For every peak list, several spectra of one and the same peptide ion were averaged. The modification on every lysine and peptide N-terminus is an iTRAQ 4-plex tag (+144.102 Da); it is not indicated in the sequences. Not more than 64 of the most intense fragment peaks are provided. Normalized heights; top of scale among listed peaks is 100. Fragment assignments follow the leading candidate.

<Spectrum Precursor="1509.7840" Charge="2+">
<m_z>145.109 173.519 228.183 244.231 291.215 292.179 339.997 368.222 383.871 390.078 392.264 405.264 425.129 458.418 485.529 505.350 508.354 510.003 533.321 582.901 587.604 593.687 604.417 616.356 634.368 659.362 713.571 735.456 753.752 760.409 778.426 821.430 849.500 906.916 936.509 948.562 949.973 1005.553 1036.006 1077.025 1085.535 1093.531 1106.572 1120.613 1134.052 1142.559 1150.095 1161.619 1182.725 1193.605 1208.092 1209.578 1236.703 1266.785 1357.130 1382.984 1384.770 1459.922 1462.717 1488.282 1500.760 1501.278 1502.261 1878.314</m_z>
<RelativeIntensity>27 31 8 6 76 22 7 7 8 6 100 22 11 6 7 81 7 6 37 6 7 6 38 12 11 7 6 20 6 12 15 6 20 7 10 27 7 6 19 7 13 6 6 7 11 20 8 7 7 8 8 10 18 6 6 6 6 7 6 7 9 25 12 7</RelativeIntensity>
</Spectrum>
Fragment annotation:
mz,ion
291.215,y1 +K
392.264,y2 +T
505.350,y3 +L
604.417,y4 +V
735.456,y5 +M
849.500,y6 +N
948.562,y7 +V
1120.613,y9 +GD
292.179,b1 +F
405.264,b2 +L
533.321,b3 +Q
634.368,b4 +T
778.426,b6 +SG
1236.703,b8 +WK
821.430,b11^2 +FEE
949.973,b13^2 +QE
1036.006,b15^2 +GD
1085.535,b16^2 +V
1142.559,b17^2 +N
1208.092,b18^2 +M
616.356,b4-H2O
760.409,b6-H2O
1077.025,b16-NH3^2
1134.052,b17-NH3^2
1500.760,prec-H2O^2
1501.278,prec-NH3^2
145.109,tag ion
What it could be:
1) FLQTSGWKFEEQEGDVNMVLTK (almost certain, 99%)
Modified residues: only the fixed ones
Backbone bonds with an ion: 15 of 21

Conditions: Species of origin: Plasmodium falciparum. Precursors were fragmented using HCD.